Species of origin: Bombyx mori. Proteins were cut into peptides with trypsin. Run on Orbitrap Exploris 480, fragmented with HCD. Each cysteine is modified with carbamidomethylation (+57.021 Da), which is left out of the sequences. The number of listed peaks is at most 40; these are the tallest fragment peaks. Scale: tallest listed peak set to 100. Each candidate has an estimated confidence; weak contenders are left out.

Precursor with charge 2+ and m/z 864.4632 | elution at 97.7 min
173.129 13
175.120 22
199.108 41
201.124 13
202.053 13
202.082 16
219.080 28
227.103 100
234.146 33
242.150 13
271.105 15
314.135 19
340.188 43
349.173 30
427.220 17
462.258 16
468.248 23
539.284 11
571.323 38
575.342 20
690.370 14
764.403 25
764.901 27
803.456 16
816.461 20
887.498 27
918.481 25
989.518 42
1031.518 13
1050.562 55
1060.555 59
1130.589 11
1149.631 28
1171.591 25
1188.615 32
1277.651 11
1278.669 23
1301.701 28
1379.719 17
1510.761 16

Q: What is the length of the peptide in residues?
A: It has 16 residues.

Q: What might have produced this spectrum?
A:
  ISPELQAADLDLIDSK (prob. 0.90)

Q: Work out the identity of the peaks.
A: 173.129 a2+, 199.108 internal PE-CO, 201.124 b2+, 227.103 internal PE, 234.146 y2+, 242.150 internal LQ, 314.135 internal SPE, 340.188 internal PEL, 349.173 y3+, 427.220 b4+, 462.258 y4+, 468.248 internal PELQ, 539.284 internal PELQA, 575.342 y5+, 690.370 y6+, 764.403 y14++, 764.901 y14++ iso1, 803.456 y7+, 918.481 y8+, 989.518 y9+, 1060.555 y10+, 1171.591 y11-NH3+, 1188.615 y11+, 1301.701 y12+, 1510.761 y14-NH3+
Probable co-eluting peptide: AM[Oxidation]MTEVYASIQDVVR (2+, m/z 864.92): 175.120 y1+, 219.080 b2+, 816.461 y7+, 887.498 y8+, 1050.562 y9+, 1149.631 y10+, 1278.669 y11+, 1379.719 y12+